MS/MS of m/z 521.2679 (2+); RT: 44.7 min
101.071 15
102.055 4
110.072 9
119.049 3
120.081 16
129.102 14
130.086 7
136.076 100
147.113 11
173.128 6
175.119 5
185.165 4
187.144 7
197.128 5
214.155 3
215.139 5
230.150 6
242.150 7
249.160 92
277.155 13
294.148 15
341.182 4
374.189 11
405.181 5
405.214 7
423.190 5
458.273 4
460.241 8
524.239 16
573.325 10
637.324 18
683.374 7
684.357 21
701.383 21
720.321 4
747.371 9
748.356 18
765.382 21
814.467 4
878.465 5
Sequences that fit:
1. YIQLTEM[Oxidation]K [confident, 99%]
Formula: C46H76N10O15S | Precursor error: +0.0 ppm | Matched intensity: 85% | Cleavages seen: 7 of 7 | Protein: Tetratricopeptide repeat protein 9A (TTC9, Q92623) | Location: 203-210 | Species: Homo sapiens
Marked peaks: immonium Y (136.076); a2+ (249.160); y6+ (765.382); y6-CH4SO+ (701.383); y6-NH3+ (748.356); y5+ (637.324); y4+ (524.239); y2+ (294.148); immonium Q (101.071); y1-H2O+ (129.102); b2+ (277.155); y1+ (147.113); y6-H2O++ (374.189); y5-CH4SO+ (573.325); y6-H2O+ (747.371); y4-CH4SO+ (460.241); internal LT-CO (187.144); b3+ (405.214); y1-NH3+ (130.086); internal IQ (242.150); y2-CH4SO+ (230.150); y3-H2O+ (405.181); y7+ (878.465); internal LT-H2O (197.128); y3+ (423.190); internal LT (215.139); y7-CH4SO+ (814.467); immonium E (102.055); internal IQ-CO (214.155)

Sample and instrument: The specimen is from Homo sapiens. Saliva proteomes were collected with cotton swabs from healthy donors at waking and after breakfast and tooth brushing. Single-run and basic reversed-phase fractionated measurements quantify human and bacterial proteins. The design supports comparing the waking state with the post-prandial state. Protein cleavage by trypsin. Fragmentation: HCD.